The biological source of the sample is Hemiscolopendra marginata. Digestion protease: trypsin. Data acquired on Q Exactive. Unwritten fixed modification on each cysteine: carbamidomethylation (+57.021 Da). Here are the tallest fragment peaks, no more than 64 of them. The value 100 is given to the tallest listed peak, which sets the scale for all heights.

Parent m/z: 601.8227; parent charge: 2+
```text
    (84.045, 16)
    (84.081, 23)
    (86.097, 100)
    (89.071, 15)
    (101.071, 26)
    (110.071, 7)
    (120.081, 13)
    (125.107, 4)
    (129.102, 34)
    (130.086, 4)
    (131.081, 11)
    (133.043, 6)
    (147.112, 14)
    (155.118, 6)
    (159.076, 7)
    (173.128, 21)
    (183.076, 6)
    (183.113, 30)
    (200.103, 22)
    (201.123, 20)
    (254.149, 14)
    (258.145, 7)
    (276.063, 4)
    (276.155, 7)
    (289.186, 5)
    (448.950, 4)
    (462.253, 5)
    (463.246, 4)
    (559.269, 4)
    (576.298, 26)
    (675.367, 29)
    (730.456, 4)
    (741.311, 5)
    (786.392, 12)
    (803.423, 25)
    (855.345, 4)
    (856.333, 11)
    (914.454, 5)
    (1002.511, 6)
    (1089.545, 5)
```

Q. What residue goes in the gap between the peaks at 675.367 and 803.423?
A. The residue mass of glutamine (Q) is 128.059, which matches the gap of 128.056.

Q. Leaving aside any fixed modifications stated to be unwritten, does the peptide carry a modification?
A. None.

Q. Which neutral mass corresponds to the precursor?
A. The m/z less the proton mass (1.00728), all multiplied by 2, is 1201.631 Da.

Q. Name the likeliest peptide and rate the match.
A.
1) LSAQQVNSVEK (prob. 99%)

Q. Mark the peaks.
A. 84.05 (Imm-E-H2O) | 84.08 (Imm-K-NH3) | 86.10 (Imm-L/I) | 101.07 (Imm-Q) | 129.10 (y1-H2O) | 130.09 (y1-NH3) | 131.08 (int. SA-CO) | 147.11 (y1) | 159.08 (int. SA) | 173.13 (a2) | 183.11 (b2-H2O) | 200.10 (int. AQ) | 201.12 (b2) | 254.15 (b3-H2O) | 258.15 (y2-H2O) | 276.16 (y2) | 462.25 (y4) | 559.27 (y5-NH3) | 576.30 (y5) | 675.37 (y6) | 786.39 (y7-NH3) | 803.42 (y7) | 914.45 (y8-NH3) | 1002.51 (y9) | 1089.55 (y10)

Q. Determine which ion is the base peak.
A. Ion: Imm-L/I. m/z: 86.097. Corresponds to the immonium ion of leucine or isoleucine.

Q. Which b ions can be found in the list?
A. b2.

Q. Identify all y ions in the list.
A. y1, y2, y4, y5, y6, y7, y9 and y10.

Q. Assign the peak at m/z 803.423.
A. That peak, m/z 803.423, is y7: the last 7 residues (QVNSVEK), charge 1+.